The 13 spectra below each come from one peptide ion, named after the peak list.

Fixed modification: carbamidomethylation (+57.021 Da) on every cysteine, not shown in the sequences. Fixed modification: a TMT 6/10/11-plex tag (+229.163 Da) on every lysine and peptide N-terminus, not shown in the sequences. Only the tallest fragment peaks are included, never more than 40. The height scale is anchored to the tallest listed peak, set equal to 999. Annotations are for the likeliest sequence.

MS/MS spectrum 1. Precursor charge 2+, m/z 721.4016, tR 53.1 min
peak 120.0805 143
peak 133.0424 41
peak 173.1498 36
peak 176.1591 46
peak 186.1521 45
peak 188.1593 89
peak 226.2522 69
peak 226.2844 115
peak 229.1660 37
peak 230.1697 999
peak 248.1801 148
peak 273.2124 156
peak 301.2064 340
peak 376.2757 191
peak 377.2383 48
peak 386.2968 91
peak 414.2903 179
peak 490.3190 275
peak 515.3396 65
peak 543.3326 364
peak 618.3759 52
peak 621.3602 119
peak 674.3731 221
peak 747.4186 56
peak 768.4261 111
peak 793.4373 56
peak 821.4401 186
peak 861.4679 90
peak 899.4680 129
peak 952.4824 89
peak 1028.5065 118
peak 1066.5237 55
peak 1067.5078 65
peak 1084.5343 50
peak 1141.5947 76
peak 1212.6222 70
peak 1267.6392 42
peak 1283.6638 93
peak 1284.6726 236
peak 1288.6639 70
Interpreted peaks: y1 +K 376.2757 | y2 +N 490.3190 | y3 +M 621.3602 | y4 +F 768.4261 | y5 +M 899.4680 | y6 +E 1028.5065 | y7 +I 1141.5947 | b1 +A 301.2064 | b2 +I 414.2903 | b3 +E 543.3326 | b4 +M 674.3731 | b5 +F 821.4401 | b6 +M 952.4824 | b7 +N 1066.5237 | a1 273.2124 | a2 386.2968 | a3 515.3396 | imm(F) 120.0805 | tag ion 230.1697
Suggested sequence: AIEMFMNK (0.99)
From protein: Bystin (BYSL, Q13895); Precursor neutral mass: 1440.789 Da

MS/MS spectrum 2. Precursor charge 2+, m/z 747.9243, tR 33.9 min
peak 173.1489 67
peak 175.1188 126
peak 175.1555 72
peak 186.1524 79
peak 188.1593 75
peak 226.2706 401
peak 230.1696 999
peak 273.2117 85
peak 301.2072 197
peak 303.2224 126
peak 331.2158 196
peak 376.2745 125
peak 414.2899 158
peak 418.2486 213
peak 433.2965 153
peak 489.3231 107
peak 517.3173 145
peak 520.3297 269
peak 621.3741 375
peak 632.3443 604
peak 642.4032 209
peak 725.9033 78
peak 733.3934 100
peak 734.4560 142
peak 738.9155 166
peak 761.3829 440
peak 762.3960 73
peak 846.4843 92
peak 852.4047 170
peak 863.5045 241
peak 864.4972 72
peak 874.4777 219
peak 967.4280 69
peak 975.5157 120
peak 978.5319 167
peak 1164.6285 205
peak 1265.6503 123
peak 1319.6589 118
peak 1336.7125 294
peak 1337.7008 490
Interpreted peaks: y1 +K 376.2745 | y2 +G 433.2965 | y3 +S 520.3297 | y4 +T 621.3741 | y5 +I 734.4560 | y6 +E 863.5045 | y7 +D 978.5319 | y9 +SV 1164.6285 | b1 +T 331.2158 | b2 +S 418.2486 | b3 +V 517.3173 | b4 +D 632.3443 | b5 +E 761.3829 | b6 +I 874.4777 | b7 +T 975.5157 | y6-NH3 846.4843 | a1 303.2224 | a3 489.3231 | a5 733.3934 | precursor-H2O 2+ 738.9155 | tag ion 230.1696
Suggested sequence: TSVDEITSGK (0.99)
From protein: Centrosomal protein of 55 kDa (CEP55, Q53EZ4); Precursor neutral mass: 1493.834 Da

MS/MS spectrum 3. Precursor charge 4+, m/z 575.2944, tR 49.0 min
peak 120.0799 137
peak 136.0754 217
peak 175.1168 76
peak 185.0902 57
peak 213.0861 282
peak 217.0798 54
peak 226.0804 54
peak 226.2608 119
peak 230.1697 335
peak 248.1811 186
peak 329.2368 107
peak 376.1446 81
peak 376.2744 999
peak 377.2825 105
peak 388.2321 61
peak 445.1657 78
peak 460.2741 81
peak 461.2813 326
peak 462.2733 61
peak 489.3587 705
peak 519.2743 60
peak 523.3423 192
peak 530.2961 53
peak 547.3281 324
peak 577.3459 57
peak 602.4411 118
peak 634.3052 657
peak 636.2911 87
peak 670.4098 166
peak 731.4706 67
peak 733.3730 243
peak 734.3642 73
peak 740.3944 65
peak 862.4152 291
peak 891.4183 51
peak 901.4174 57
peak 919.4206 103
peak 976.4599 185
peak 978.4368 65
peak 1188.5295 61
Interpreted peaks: y1 +K 376.2744 | y2 +L 489.3587 | y3 +I 602.4411 | b3 +ASM 519.2743 | b4 +D 634.3052 | b5 +V 733.3730 | b6 +E 862.4152 | b7 +N 976.4599 | b9 +PD 1188.5295 | internal PD-CO 185.0902 | internal PD 213.0861 | internal SE 217.0798 | imm(Y) 136.0754 | tag ion 230.1697
Suggested sequence: ASMDVENPDYSEEILK (0.99)
From protein: U3 small nucleolar RNA-associated protein 6 homolog (UTP6, Q9NYH9); Precursor neutral mass: 2297.148 Da

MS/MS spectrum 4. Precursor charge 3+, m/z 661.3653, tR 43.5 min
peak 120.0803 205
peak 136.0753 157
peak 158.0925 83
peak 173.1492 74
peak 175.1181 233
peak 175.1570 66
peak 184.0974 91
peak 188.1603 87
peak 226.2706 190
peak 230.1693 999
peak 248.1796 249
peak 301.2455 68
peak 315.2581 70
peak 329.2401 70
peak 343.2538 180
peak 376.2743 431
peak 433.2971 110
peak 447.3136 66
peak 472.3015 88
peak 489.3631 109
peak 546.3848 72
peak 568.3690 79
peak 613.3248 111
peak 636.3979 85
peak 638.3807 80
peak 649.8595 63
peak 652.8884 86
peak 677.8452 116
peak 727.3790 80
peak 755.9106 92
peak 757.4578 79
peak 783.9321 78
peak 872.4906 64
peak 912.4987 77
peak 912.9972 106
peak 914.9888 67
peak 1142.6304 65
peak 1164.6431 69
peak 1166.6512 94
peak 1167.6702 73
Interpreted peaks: y1 +R 175.1181 | y6 757.4578 | y7 +D 872.4906 | y10 +AQA 1142.6304 | y11 2+ +R 649.8595 | y13 2+ +PD 755.9106 | b1 +I 343.2538 | b2 +E 472.3015 | b9 2+ 613.3248 | b10 2+ +E 677.8452 | b11 2+ +V 727.3790 | b12 2+ +L 783.9321 | y1-NH3 158.0925 | a1 315.2581 | tag ion 230.1693
Suggested sequence: IEPDRAQADEVLQLR (0.99)
From protein: Periplakin (PPL, O60437); Precursor neutral mass: 1981.074 Da

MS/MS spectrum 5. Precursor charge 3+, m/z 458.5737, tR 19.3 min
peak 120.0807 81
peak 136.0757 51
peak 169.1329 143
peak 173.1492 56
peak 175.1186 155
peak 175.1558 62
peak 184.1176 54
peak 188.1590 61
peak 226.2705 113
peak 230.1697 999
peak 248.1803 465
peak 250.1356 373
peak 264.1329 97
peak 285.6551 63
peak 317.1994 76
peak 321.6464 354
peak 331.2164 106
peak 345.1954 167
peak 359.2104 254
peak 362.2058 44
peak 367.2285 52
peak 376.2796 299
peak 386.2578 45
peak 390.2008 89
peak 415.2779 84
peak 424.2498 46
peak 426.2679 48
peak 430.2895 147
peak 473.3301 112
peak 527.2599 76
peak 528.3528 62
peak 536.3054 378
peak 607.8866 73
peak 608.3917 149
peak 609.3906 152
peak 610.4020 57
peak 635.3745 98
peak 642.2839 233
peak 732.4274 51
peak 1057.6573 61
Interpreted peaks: y1 +K 376.2796 | y2 +C 536.3054 | y3 +V 635.3745 | y4 +P 732.4274 | b1 +C 390.2008 | b2 +H 527.2599 | b2 2+ 264.1329 | b3 +D 642.2839 | b3 2+ 321.6464 | a1 362.2058 | tag ion 230.1697
Suggested sequence: CHDPVCK (0.99)
From protein: DNA-directed primase/polymerase protein (PRIMPOL, Q96LW4); Precursor neutral mass: 1372.699 Da

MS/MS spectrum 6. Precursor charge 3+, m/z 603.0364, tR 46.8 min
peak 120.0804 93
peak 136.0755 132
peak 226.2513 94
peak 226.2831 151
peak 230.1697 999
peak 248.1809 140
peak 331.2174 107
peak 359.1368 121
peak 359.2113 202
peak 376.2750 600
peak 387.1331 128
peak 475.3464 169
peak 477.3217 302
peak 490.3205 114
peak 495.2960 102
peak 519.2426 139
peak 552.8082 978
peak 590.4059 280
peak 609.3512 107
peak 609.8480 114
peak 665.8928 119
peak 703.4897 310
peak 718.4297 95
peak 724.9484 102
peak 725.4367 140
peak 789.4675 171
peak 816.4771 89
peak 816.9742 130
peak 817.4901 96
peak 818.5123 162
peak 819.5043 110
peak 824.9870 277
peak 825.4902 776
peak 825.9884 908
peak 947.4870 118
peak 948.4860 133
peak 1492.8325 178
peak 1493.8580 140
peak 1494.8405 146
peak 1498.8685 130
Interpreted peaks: y1 +K 376.2750 | y2 +T 477.3217 | y3 +L 590.4059 | y4 +I 703.4897 | y5 +D 818.5123 | y8 2+ +CIK 724.9484 | b1 +E 359.2113 | b2 +C 519.2426 | b4 2+ +IK 495.2960 | b5 2+ +D 552.8082 | b6 2+ +I 609.3512 | b7 2+ +L 665.8928 | a1 331.2174 | tag ion 230.1697 | b6 2+ isotope 609.8480
Suggested sequence: ECIKDILTK (0.99)
From protein: Serine-protein kinase ATM (ATM, Q13315); Precursor neutral mass: 1806.087 Da

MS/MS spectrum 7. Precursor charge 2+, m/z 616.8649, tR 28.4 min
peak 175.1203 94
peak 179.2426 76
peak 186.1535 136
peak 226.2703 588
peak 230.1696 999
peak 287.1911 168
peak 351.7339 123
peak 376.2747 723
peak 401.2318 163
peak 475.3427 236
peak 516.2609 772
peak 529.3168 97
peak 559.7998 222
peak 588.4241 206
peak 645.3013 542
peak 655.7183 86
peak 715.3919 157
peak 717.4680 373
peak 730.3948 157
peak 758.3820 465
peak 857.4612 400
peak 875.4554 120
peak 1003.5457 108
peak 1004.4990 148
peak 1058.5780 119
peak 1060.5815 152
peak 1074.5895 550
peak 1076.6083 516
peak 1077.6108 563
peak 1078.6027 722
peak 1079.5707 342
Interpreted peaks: y1 +K 376.2747 | y2 +V 475.3427 | y3 +L 588.4241 | y4 +E 717.4680 | b1 +G 287.1911 | b2 +N 401.2318 | b3 +D 516.2609 | b4 +E 645.3013 | b5 +L 758.3820 | b6 +V 857.4612 | a5 730.3948 | tag ion 230.1696
Suggested sequence: GNDELVK (0.99)
From protein: Condensin complex subunit 1 (NCAPD2, Q15021); Precursor neutral mass: 1231.715 Da

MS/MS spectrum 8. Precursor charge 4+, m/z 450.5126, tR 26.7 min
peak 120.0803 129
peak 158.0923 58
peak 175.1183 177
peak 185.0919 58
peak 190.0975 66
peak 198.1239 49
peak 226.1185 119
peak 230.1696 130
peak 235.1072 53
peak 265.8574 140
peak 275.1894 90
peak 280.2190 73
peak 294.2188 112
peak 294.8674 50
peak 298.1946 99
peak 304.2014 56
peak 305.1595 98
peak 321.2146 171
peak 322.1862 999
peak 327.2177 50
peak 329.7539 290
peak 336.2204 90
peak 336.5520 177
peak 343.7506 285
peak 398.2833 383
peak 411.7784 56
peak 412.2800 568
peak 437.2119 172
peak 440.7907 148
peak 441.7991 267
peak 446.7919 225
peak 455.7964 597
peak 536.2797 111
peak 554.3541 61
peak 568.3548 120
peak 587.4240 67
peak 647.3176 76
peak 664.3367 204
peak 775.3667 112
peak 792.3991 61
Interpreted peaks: y1 +R 175.1183 | y2 +F 322.1862 | y3 +D 437.2119 | y4 +V 536.2797 | y5 +Q 664.3367 | y6 +Q 792.3991 | b1 +K 587.4240 | b1 2+ 294.2188 | b2 2+ +V 343.7506 | b3 2+ +H 412.2800 | b3 3+ 275.1894 | b4 2+ +S 455.7964 | b4 3+ 304.2014 | b5 3+ +P 336.5520 | b6 2+ +Q 568.3548 | y1-NH3 158.0923 | y2-NH3 305.1595 | y5-NH3 647.3176 | y6-NH3 775.3667 | b4-H2O 2+ 446.7919 | internal SP 185.0919 | internal PQ-CO 198.1239 | internal PQ 226.1185 | imm(F) 120.0803 | tag ion 230.1696
Suggested sequence: KVHSPQQVDFR (0.99)
From protein: Myosin light chain kinase, smooth muscle (MYLK, Q15746); Precursor neutral mass: 1798.021 Da

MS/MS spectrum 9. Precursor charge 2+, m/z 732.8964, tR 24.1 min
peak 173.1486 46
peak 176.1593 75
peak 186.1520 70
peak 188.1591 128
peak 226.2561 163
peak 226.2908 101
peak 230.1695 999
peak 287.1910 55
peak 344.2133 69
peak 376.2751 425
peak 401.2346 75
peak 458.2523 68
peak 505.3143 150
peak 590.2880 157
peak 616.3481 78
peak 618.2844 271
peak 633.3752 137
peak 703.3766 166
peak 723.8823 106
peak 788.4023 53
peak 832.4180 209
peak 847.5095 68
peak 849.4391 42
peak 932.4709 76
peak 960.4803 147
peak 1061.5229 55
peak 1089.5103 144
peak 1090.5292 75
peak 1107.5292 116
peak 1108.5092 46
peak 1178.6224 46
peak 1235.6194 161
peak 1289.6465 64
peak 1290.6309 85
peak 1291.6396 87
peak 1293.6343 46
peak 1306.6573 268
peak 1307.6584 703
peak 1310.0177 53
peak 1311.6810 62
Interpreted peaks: y1 +K 376.2751 | y2 +E 505.3143 | y3 +Q 633.3752 | y5 +LT 847.5095 | b1 +G 287.1910 | b2 +G 344.2133 | b3 +G 401.2346 | b4 +G 458.2523 | b5 +C 618.2844 | b7 +LT 832.4180 | b8 +Q 960.4803 | b9 +E 1089.5103 | y3-NH3 616.3481 | a5 590.2880 | a9 1061.5229 | precursor-H2O 2+ 723.8823 | tag ion 230.1695
Suggested sequence: GGGGCLTQEK (0.99)
From protein: Ribose-5-phosphate isomerase (RPIA, P49247); Precursor neutral mass: 1463.778 Da

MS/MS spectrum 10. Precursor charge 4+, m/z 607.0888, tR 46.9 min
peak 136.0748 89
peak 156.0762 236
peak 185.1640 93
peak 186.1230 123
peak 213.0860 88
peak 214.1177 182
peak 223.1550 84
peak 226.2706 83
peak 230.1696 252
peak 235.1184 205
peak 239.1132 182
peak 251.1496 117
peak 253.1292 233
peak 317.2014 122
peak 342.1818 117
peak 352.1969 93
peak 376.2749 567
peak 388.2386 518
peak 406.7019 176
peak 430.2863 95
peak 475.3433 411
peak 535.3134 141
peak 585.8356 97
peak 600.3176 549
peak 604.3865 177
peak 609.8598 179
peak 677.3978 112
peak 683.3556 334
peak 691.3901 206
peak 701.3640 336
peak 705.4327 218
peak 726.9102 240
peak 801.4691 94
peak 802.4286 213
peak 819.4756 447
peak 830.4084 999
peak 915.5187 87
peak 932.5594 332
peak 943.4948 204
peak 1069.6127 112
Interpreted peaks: y1 +K 376.2749 | y2 +V 475.3433 | y3 +E 604.3865 | y4 +T 705.4327 | y5 +N 819.4756 | y6 +L 932.5594 | y7 +H 1069.6127 | y7 2+ 535.3134 | y8 2+ +T 585.8356 | b1 +S 317.2014 | b2 +A 388.2386 | b4 +PD 600.3176 | b5 +T 701.3640 | b6 +E 830.4084 | b7 +L 943.4948 | y5-H2O 801.4691 | b5-H2O 683.3556 | internal VN-CO 186.1230 | internal PD 213.0860 | internal VN 214.1177 | internal HL-CO 223.1550 | internal TH 239.1132 | internal HL 251.1496 | internal THL 352.1969 | tag ion 230.1696
Suggested sequence: SAPDTELVNVTHLNTEVK (0.99)
From protein: Cyclin-dependent kinase 12 (CDK12, Q9NYV4); Precursor neutral mass: 2424.326 Da

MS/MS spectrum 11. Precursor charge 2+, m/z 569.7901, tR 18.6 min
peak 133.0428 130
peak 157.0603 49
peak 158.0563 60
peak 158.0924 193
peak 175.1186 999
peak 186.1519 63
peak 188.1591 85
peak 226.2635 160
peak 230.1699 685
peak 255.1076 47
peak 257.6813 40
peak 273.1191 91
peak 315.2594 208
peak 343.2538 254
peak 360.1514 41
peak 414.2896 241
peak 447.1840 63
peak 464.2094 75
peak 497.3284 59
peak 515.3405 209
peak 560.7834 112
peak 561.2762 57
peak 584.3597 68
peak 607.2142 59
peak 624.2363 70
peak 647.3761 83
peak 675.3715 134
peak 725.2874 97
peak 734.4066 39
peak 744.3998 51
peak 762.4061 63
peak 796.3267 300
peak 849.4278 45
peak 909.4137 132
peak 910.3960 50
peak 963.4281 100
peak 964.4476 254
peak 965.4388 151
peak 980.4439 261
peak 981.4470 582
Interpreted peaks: y1 +R 175.1186 | y4 +SSD 464.2094 | y5 +C 624.2363 | y6 +T 725.2874 | y7 +A 796.3267 | b1 +L 343.2538 | b2 +A 414.2896 | b3 +T 515.3405 | b4 +C 675.3715 | b5 +S 762.4061 | b6 +S 849.4278 | b7 +D 964.4476 | y1-NH3 158.0924 | y2-NH3 273.1191 | y3-NH3 360.1514 | y4-NH3 447.1840 | y5-NH3 607.2142 | b3-H2O 497.3284 | b5-H2O 744.3998 | a1 315.2594 | a4 647.3761 | a5 734.4066 | precursor-H2O 2+ 560.7834 | precursor-NH3 2+ 561.2762 | imm(C(cam)) 133.0428 | tag ion 230.1699
Suggested sequence: LATCSSDR (0.99)
From protein: Protein SEC13 homolog (SEC13, P55735); Precursor neutral mass: 1137.566 Da

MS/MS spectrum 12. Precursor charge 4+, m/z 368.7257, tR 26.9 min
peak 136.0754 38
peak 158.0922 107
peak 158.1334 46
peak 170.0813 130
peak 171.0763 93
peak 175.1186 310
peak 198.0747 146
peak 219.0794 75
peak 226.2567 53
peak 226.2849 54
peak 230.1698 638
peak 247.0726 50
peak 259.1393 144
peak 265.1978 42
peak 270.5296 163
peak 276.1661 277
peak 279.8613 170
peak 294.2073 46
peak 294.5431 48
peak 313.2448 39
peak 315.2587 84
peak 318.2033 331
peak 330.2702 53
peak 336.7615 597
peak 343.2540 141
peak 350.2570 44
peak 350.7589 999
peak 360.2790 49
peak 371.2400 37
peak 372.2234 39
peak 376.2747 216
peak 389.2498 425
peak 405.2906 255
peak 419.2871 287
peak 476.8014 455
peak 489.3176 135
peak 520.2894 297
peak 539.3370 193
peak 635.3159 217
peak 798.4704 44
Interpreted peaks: y1 +R 175.1186 | y2 +T 276.1661 | y3 +L 389.2498 | y4 +M 520.2894 | y5 +D 635.3159 | b1 +L 343.2540 | b2 2+ +K 350.7589 | b3 2+ +H 419.2871 | b3 3+ 279.8613 | b4 2+ +D 476.8014 | b4 3+ 318.2033 | y1-NH3 158.0922 | y2-NH3 259.1393 | y3-H2O 371.2400 | y3-NH3 372.2234 | a1 315.2587 | internal DM-CO 219.0794 | internal DM 247.0726 | tag ion 230.1698
Suggested sequence: LKHDMLTR (0.99)
From protein: RAD50-interacting protein 1 (RINT1, Q6NUQ1); Precursor neutral mass: 1470.874 Da

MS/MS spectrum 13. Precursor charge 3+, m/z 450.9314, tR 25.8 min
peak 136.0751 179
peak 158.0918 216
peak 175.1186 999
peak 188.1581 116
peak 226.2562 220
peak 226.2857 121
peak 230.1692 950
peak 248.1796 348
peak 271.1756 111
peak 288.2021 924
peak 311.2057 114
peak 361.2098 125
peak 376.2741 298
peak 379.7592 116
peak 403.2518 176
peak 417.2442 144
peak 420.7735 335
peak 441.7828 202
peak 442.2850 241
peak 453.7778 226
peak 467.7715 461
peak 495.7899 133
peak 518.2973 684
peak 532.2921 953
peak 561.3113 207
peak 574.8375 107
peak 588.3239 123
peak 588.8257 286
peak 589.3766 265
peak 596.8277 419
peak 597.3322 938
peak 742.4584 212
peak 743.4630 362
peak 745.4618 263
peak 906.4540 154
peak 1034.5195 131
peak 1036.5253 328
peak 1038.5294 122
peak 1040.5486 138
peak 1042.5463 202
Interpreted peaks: y1 +R 175.1186 | y2 +L 288.2021 | y3 +E 417.2442 | y6 2+ +SKE 495.7899 | b1 +M 361.2098 | b3 2+ +SK 403.2518 | b4 2+ +E 467.7715 | b5 2+ +E 532.2921 | y1-NH3 158.0918 | y2-NH3 271.1756 | tag ion 230.1692
Suggested sequence: MSKEELR (0.98)
From protein: 3'-5' exoribonuclease 1 (ERI1, Q8IV48); Precursor neutral mass: 1349.772 Da

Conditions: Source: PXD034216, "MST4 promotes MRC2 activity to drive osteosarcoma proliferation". Organism(s): Homo sapiens. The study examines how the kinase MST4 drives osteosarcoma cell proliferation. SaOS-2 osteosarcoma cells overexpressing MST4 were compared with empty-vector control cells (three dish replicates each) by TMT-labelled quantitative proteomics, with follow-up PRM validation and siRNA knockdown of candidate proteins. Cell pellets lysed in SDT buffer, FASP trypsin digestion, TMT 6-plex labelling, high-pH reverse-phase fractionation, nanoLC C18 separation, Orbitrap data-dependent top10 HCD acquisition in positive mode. The peptides come from proteins digested with trypsin. The fragmentation method was HCD, and the measurements were made on Orbitrap Fusion.